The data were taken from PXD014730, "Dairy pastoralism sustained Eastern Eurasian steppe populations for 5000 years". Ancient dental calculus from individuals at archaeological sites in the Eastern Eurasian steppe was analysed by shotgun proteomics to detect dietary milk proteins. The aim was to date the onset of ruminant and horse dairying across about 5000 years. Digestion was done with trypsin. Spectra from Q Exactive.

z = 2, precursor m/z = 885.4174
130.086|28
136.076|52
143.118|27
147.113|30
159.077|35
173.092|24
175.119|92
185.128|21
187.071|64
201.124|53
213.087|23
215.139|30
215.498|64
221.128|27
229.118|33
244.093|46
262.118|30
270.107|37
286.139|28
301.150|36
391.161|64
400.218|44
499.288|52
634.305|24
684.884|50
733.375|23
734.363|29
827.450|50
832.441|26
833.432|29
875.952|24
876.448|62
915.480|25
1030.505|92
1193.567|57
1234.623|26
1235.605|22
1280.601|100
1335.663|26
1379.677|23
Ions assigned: 147.113 is y1 +K, 301.150 is y3 +N(-nh3)G, 400.218 is y4 +V, 499.288 is y5 +V, 915.480 is y9, 1030.505 is y10 +D, 1193.567 is y11 +Y, 1280.601 is y12 +S, 1379.677 is y13 +V, 262.118 is b3 +FGG, 391.161 is b4 +E, 130.086 is y1-NH3, 244.093 is GGE internal, 286.139 is GEV internal, 136.076 is imm Y
Best candidate: FGGEVSYDESSIVVN(-nh3)GK
Conf.: leaning, 75%
Lower-ranked matches: other (doubtful, 25%)
Observed mass: 1768.820 Da